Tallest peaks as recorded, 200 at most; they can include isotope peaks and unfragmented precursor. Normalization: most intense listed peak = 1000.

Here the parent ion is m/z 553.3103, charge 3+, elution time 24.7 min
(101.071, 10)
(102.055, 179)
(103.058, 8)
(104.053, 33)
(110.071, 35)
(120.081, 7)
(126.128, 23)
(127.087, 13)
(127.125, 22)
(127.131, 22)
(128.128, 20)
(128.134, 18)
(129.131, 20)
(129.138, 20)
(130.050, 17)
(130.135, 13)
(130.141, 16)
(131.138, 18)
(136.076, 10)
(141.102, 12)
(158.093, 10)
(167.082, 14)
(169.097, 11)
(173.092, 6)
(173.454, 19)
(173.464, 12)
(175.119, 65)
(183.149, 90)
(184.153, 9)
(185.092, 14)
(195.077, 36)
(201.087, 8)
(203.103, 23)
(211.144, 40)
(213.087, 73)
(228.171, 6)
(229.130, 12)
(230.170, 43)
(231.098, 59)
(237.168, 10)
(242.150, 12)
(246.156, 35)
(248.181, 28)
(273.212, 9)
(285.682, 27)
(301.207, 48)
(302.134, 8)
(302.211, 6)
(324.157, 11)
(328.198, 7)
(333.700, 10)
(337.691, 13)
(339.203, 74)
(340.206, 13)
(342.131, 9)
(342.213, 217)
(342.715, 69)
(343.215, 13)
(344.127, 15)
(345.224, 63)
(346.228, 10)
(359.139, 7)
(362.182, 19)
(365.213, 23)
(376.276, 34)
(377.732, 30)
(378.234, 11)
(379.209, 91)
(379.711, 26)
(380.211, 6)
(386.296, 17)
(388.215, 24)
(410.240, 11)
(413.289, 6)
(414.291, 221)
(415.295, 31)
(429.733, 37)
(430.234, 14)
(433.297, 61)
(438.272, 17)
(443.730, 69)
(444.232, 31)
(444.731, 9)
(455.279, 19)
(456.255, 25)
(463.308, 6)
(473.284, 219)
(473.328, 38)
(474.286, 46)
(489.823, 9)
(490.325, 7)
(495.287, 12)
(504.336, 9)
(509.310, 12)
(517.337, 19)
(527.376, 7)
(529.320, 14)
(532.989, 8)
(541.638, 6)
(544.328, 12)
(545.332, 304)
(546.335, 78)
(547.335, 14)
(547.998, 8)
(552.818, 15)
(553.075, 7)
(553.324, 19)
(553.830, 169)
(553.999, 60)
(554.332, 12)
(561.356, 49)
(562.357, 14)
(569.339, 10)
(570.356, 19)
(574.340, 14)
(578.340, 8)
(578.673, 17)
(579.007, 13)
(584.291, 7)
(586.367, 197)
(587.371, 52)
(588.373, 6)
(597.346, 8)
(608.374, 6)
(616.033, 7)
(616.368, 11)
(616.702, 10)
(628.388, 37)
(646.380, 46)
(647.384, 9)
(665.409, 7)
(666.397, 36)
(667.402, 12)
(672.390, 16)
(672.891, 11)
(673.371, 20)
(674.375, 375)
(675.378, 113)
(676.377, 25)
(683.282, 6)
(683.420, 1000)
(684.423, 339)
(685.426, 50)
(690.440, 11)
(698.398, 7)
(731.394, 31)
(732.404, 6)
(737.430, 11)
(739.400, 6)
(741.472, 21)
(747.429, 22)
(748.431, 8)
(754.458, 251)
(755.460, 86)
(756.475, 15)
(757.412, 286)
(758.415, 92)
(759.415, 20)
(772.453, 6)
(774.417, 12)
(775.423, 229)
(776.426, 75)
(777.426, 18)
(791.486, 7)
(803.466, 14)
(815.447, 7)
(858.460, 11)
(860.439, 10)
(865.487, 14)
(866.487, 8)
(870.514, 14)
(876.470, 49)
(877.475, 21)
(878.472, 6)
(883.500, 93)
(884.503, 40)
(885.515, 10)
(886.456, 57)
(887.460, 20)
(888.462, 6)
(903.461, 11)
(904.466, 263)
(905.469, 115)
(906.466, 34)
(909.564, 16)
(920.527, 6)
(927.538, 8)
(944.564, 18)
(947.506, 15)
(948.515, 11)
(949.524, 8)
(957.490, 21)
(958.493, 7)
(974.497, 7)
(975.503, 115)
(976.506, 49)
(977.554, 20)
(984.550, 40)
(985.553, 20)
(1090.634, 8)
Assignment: [TMT6plex]-ALMETEAPLQVAR [0.99]
Monoisotopic mass: 1656.9072 Da
Cleavages seen: 12 of 12
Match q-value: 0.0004
Protein: Tektin-3 (TEKT3, Q9BXF9)
Protein positions: 184-196
Species: Homo sapiens
Stretches of unproven order: none
Fragment assignments: 683.42 y6, 674.38 b4, 684.42 y6 iso1, 545.33 b3, 757.41 b5-H2O, 904.47 b6, 754.46 y7, 775.42 b5, 414.29 b2, 473.28 y4, 342.21 y6++, 586.37 y5, 102.06 imm E, 975.50 b7, 905.47 b6 iso1, 675.38 b4 iso1, 883.50 y8, 758.42 b5-H2O iso1, 183.15 internal PL-CO, 755.46 y7 iso1, 546.34 b3 iso1, 776.43 b5 iso1, 339.20 internal PLQ, 213.09 internal ET-H2O, 342.72 y6++ iso1, 175.12 y1, 345.22 y3, 231.10 internal ET, 886.46 b6-H2O, 587.37 y5 iso1, 685.43 y6 iso2, 976.51 b7 iso1, 876.47 a6, 301.21 b1, 474.29 y4 iso1, 646.38 a4, 230.17 intact tag, 984.55 y9, 884.50 y8 iso1, 211.14 internal PL, 666.40 y6-NH3, 246.16 y2, 906.47 b6 iso2, 104.05 imm M, 415.30 b2 iso1, 377.73 y7++, 456.26 y4-NH3, 676.38 b4 iso2, 126.13 reporter, 203.10 internal ET-CO, 127.13 reporter, 747.43 a5, 127.13 reporter, 877.48 a6 iso1, 957.49 b7-H2O, 985.55 y9 iso1, 887.46 b6-H2O iso1, 128.13 reporter, 129.13 reporter, 129.14 reporter, 759.42 b5-H2O iso2, 517.34 a3, 128.13 reporter, 131.14 reporter, 777.43 b5 iso2, 438.27 internal PLQV, 386.30 a2, 130.14 reporter, 947.51 a7, 865.49 y8-H2O, 547.34 b3 iso2, 340.21 internal PLQ iso1, 343.22 y6++ iso2, 130.14 reporter, 229.13 y2-NH3, 667.40 y6-NH3 iso1, 509.31 internal PLQVA, 141.10 internal AP-CO, 242.15 internal LQ, 410.24 internal APLQ, 169.10 internal AP, 948.52 a7 iso1, 737.43 y7-NH3, 378.23 y7++ iso1, 101.07 imm Q, 569.34 y5-NH3, 346.23 y3 iso1, 333.70 y6-NH3++, 158.09 y1-NH3, 647.38 a4 iso1, 184.15 internal PL-CO iso1, 273.21 a1, 103.06 imm E iso1, 201.09 internal EA, 748.43 a5 iso1, 949.52 a7 iso2, 866.49 y8-H2O iso1, 302.13 internal TEA, 958.49 b7-H2O iso1, 328.20 y3-NH3, 888.46 b6-H2O iso2, 878.47 a6 iso2, 173.09 internal EA-CO, 588.37 y5 iso2, 302.21 b1 iso1

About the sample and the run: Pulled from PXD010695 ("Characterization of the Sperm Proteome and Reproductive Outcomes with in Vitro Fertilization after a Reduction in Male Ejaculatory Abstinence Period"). Sample: Homo sapiens. Sample conditions: material: sperm from semen; clinical group: normal. Enzyme: trypsin. Which instrument and fragmentation? Orbitrap Fusion and HCD.